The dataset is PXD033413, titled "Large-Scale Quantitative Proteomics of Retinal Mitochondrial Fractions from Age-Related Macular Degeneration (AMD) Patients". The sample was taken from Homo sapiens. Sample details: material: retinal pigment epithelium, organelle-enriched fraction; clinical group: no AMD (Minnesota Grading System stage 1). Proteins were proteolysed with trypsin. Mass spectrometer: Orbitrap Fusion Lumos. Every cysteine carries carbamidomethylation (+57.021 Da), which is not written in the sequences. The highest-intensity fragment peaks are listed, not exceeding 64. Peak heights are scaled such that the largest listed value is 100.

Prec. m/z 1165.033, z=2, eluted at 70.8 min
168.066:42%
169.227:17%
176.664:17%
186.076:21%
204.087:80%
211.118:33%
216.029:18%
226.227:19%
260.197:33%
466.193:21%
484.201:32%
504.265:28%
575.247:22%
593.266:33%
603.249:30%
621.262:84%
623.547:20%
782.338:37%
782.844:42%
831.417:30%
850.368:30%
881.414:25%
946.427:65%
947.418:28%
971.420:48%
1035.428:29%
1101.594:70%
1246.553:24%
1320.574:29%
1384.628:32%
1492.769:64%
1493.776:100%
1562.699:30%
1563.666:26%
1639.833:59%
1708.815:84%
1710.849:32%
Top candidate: EN(-17.03)GVTHPIDYHTTDYVDEIK [0.35]
Interpreted peaks: 260.197 (y2); 466.193 (b5-H2O); 484.201 (b5); 504.265 (y4); 593.266 (a6); 603.249 (b6-H2O); 621.262 (b6); 782.338 (b14++); 782.844 (b14++ M+1); 881.414 (y7); 946.427 (b9); 1035.428 (b18++); 1246.553 (b11); 1563.666 (b14); 1708.815 (y14)